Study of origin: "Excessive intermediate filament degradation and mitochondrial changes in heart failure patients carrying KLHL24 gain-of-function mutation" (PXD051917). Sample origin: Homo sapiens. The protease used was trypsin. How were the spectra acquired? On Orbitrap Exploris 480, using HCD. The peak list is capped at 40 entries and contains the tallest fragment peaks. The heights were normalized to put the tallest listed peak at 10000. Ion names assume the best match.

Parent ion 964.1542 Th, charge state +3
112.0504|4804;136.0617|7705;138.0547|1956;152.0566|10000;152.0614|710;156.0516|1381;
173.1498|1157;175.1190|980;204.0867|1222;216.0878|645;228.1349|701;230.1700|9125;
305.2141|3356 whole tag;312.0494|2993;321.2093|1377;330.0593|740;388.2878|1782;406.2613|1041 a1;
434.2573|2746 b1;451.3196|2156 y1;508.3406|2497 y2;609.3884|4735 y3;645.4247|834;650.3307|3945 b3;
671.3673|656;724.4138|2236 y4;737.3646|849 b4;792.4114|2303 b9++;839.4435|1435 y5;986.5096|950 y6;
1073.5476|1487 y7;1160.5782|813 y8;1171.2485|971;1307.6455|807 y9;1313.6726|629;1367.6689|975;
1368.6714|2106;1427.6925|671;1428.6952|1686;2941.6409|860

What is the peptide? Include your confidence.
(+304.21)-ETDSGK(+304.21)NQDFSSFDDTGK(+304.21)
How sure: 99%

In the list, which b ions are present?
b1, b3, b4 and b9.